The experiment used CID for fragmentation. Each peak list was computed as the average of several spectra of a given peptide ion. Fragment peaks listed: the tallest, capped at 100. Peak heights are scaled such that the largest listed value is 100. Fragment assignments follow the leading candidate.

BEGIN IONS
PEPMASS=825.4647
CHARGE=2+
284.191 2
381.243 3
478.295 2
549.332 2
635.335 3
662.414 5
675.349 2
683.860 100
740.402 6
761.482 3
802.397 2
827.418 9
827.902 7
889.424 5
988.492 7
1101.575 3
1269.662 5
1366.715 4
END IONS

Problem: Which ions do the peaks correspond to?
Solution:
m/z 802.397: y6
m/z 889.424: y7 +S
m/z 988.492: y8 +V
m/z 1101.575: y9 +I
m/z 1269.662: y11 +PA
m/z 635.335: y11(2+)
m/z 1366.715: y12 +P
m/z 683.860: y12(2+)
m/z 740.402: y13(2+) +L
m/z 284.191: b3 +GLL
m/z 381.243: b4 +P
m/z 478.295: b5 +P
m/z 549.332: b6 +A
m/z 662.414: b7 +I
m/z 761.482: b8 +V
m/z 675.349: y12-17(2+)

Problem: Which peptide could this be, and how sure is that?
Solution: GLLPPAIVSQELQER [firm, 99%]

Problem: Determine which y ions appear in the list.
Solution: y6, y7, y8, y9, y11, y12 and y13.